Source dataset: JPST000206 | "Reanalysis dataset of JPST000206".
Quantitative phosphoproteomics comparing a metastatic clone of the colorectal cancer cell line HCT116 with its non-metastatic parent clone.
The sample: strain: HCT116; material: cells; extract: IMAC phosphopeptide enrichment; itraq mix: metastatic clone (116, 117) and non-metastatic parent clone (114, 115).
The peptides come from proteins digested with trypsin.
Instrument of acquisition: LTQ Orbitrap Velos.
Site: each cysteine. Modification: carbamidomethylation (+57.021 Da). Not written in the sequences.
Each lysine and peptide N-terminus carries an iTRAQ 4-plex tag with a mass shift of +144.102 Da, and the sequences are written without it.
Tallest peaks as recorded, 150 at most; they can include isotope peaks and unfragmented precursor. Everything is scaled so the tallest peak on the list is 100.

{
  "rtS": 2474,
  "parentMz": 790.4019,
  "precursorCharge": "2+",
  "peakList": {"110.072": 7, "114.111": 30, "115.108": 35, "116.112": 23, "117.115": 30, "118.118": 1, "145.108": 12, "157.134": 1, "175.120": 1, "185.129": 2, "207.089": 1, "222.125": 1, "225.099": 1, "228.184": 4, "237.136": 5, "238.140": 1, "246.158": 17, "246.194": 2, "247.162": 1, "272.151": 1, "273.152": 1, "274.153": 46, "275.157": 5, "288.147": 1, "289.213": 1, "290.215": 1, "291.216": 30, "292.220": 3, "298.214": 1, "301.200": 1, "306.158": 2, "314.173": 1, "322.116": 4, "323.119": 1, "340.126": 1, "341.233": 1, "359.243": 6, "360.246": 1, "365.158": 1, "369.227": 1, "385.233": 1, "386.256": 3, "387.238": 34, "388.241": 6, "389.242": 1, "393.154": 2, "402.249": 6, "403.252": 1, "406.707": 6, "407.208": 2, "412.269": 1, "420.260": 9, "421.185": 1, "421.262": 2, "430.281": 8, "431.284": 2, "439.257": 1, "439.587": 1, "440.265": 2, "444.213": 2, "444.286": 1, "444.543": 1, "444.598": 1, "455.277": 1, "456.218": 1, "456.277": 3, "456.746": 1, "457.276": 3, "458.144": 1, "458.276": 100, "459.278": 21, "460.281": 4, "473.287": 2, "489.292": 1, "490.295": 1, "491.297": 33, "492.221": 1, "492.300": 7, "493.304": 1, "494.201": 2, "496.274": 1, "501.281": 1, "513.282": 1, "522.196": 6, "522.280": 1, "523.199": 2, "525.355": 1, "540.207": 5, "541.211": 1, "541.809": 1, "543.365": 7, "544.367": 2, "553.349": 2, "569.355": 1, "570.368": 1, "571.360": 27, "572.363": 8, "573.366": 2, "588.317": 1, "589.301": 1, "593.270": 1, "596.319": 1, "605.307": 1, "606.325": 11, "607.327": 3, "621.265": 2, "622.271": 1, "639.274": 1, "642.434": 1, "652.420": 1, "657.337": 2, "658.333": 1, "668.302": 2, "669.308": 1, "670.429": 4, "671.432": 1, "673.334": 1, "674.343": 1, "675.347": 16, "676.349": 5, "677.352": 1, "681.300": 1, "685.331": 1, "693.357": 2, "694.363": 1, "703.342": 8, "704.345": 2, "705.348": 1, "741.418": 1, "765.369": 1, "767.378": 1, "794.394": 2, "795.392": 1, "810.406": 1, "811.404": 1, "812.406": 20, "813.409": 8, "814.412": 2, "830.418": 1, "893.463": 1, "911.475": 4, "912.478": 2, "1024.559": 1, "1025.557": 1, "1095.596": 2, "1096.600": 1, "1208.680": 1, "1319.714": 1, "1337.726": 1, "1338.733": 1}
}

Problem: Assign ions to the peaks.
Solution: 291.216 = y1, 420.260 = y2, 491.297 = y3, 606.325 = y4, 274.153 = b1, 387.238 = b2, 458.276 = b3, 571.360 = b4, 670.429 = b5, 402.249 = y2-H2O, 473.287 = y3-H2O, 588.317 = y4-H2O, 589.301 = y4-NH3, 675.347 = y5-H3PO4, 812.406 = y6-H3PO4, 406.707 = y6-H3PO4++, 911.475 = y7-H3PO4, 1024.559 = y8-H3PO4, 1095.596 = y9-H3PO4, 1208.680 = y10-H3PO4, 369.227 = b2-H2O, 440.265 = b3-H2O, 553.349 = b4-H2O, 652.420 = b5-H2O, 496.274 = b8-H3PO4++, 596.319 = b10-H3PO4++, 246.158 = a1, 359.243 = a2, 430.281 = a3, 543.365 = a4, 642.434 = a5, 741.418 = precursor-H3PO4++, 157.134 = internal IA-CO, 185.129 = internal IA, 237.136 = internal VH, 298.214 = internal IAI, 421.262 = internal AIVH, 110.072 = Imm-H, 145.108 = cleaved tag, 114.111 = tag reporter, 115.108 = tag reporter, 116.112 = tag reporter, 117.115 = tag reporter, 118.118 = tag reporter iso1, 238.140 = internal VH iso1, 247.162 = a1 iso1, 275.157 = b1 iso1, 292.220 = y1 iso1, 360.246 = a2 iso1, 388.241 = b2 iso1, 389.242 = b2 iso2, 403.252 = y2-H2O iso1, 407.208 = y6-H3PO4++ iso1, 431.284 = a3 iso1, 459.278 = b3 iso1, 460.281 = b3 iso2, 492.300 = y3 iso1, 493.304 = y3 iso2, 544.367 = a4 iso1, 572.363 = b4 iso1, 573.366 = b4 iso2, 607.327 = y4 iso1, 671.432 = b5 iso1, 676.349 = y5-H3PO4 iso1, 677.352 = y5-H3PO4 iso2, 813.409 = y6-H3PO4 iso1, 814.412 = y6-H3PO4 iso2, 912.478 = y7-H3PO4 iso1, 1025.557 = y8-H3PO4 iso1, 1096.600 = y9-H3PO4 iso1

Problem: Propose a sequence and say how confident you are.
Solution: EIAIVHS[Phospho]DAEK (prob. 99%)

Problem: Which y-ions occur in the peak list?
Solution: y1, y2, y3 and y4.